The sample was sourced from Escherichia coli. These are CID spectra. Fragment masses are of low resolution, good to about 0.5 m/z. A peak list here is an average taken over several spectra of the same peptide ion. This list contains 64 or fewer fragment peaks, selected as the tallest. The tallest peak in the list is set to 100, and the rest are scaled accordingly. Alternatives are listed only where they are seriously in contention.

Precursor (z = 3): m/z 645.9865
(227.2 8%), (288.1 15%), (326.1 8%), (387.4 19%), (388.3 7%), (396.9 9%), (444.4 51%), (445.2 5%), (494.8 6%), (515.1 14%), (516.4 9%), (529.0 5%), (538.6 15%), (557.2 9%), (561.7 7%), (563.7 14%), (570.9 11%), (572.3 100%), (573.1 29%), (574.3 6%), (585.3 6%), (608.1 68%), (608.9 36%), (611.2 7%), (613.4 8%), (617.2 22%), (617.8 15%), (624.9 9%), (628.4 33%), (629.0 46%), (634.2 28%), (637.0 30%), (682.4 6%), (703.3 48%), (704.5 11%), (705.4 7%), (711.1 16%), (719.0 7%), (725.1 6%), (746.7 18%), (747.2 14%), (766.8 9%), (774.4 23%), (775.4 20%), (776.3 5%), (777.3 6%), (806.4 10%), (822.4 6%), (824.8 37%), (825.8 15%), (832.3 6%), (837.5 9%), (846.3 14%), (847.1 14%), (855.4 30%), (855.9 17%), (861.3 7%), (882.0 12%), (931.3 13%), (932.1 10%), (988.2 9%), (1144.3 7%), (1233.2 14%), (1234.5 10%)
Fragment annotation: 288.1 (y_2+), 387.4 (y_3+), 444.4 (y_4+), 515.1 (y_5+), 572.3 (y_6+), 703.3 (y_7+), 774.4 (y_8+), 861.3 (y_9+), 855.4 (y_18++), 227.2 (b_2+), 326.1 (b_3+), 557.2 (b_5+), 931.3 (b_9+), 538.6 (b_11++), 617.2 (b_13++), 746.7 (b_16++), 824.8 (b_18++), 608.1 (b_13-H2O++), 388.3 (y_3+ isotope), 445.2 (y_4+ isotope)
Sequence: IIVAC[Carbamidomethyl]DAGMGSSAMGAGVLR
Est. probability: 99%
Close rivals: nothing close
Modifications: carbamidomethylation on C5
Elemental formula: C79H138N24O26S3
Monoisotopic mass: 1934.9376 Da
Cleavages seen: 12 of 19
Order not fixed by the main ion series: A4-C5, D6-M9, G10-S11, L19-R20